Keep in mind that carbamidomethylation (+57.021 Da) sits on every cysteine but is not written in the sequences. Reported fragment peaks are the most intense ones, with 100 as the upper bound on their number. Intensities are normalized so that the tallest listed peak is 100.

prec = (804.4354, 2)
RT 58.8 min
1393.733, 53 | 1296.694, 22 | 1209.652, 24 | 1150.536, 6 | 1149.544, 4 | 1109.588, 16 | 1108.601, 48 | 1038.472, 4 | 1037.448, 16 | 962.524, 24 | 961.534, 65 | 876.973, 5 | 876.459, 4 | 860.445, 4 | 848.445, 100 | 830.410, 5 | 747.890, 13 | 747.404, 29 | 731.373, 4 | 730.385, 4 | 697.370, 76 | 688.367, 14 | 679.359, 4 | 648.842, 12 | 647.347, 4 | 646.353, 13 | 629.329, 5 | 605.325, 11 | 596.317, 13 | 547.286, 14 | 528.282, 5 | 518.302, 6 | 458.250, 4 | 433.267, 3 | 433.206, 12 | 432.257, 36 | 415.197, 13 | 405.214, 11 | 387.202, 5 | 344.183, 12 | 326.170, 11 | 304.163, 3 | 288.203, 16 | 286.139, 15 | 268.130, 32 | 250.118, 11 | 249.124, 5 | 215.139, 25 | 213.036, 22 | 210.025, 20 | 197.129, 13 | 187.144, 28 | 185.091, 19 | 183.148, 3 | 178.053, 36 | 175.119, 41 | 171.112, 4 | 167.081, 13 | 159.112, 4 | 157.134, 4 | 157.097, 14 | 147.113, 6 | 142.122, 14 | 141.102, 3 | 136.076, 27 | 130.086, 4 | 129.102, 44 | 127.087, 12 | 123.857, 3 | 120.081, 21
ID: LTPSTFLTTVDKER
Confidence: very high
Also possible: none in contention
Calculated mass: 1606.8566 Da
Precursor error: -0.2 ppm
Bonds covered: 13 of 13
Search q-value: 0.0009
Source protein: Dolichyl-diphosphooligosaccharide--protein glycosyltransferase subunit 2 (DPMN_069810, A0A9D3YZQ2)
Protein's organism: Dreissena polymorpha
Cleavage: one end was not made by the enzyme
Residues the ladder does not order: none
Fragment ions:
- y1 +R, 175.12
- y2 +E, 304.16
- y3 +K, 432.26
- y4 +D, 547.29
- y5 +V, 646.35
- y6 +T, 747.40
- y7 +T, 848.45
- y8 +L, 961.53
- y9 +F, 1108.60
- y10 +T, 1209.65
- y10++, 605.33
- y11 +S, 1296.69
- y11++, 648.84
- y12 +P, 1393.73
- y12++, 697.37
- y13++ +T, 747.89
- b2 +LT, 215.14
- b6, 647.35
- b9 +LTT, 962.52
- y6-NH3, 730.39
- y10-H2O++, 596.32
- y12-H2O++, 688.37
- b2-H2O, 197.13
- b6-H2O, 629.33
- a2, 187.14
- int(PS-CO), 157.10
- int(PS-H2O), 167.08
- int(PS), 185.09
- int(TF), 249.12
- int(TPS-H2O), 268.13
- int(TPS), 286.14
- int(PSTF), 433.21
- imm F, 120.08

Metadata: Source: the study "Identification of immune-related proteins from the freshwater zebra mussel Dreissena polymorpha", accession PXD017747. Taxonomy: Dreissena polymorpha. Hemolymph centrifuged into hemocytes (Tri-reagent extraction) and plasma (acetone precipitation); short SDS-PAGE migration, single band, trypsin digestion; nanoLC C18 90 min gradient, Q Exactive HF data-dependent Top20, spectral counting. Peptides were generated by digestion with trypsin. What were the spectra measured on? Q Exactive HF.